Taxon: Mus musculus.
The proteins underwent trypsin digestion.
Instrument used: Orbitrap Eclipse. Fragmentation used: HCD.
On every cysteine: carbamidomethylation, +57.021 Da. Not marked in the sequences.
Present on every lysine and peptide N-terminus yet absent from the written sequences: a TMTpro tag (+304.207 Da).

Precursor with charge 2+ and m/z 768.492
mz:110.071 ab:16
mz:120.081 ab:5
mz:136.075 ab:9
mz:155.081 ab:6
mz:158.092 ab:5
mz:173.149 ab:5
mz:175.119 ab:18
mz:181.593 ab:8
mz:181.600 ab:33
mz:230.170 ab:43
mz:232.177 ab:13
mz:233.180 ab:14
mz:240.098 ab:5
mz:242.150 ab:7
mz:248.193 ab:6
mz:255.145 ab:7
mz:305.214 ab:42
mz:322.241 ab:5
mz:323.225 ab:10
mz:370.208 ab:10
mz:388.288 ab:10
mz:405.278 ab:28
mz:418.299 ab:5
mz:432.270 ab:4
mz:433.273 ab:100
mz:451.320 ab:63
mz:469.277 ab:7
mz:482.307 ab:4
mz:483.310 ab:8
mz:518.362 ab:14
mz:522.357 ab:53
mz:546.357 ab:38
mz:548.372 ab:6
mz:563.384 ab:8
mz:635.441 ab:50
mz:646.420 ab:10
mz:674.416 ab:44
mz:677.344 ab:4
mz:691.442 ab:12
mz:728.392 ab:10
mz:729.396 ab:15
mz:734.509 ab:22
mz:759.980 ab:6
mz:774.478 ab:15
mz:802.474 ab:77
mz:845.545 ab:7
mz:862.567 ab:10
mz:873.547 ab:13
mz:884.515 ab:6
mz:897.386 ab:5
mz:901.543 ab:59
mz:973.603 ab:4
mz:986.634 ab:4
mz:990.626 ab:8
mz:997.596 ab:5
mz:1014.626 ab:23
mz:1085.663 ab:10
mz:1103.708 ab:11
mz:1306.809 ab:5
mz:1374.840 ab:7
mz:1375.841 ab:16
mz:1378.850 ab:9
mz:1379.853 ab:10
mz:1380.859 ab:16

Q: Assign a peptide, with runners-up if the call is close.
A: QLQQVIAK
Estimated confidence: high, 99%

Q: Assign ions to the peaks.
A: LQ internal = 242.150 | tag ion = 305.214 | LQQ internal = 370.208 | a1 = 405.278 | b1 = 433.273 | y1 = 451.320 | LQQV internal = 469.277 | a2 = 518.362 | y2 = 522.357 | b2 = 546.357 | y3 = 635.441 | a3 = 646.420 | b3 = 674.416 | y4 = 734.509 | p-NH3++ = 759.980 | a4 = 774.478 | b4 = 802.474 | y5-NH3 = 845.545 | y5 = 862.567 | a5 = 873.547 | b5-NH3 = 884.515 | b5 = 901.543 | y6-NH3 = 973.603 | a6 = 986.634 | y6 = 990.626 | b6-NH3 = 997.596 | b6 = 1014.626 | b7 = 1085.663 | y7 = 1103.708

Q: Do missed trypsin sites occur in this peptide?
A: Missed sites: 0.

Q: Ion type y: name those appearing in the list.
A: y1, y2, y3, y4, y5, y6 and y7.

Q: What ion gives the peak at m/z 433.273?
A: That's b1 at m/z 433.273, in other words the first residue (Q), charge 1+.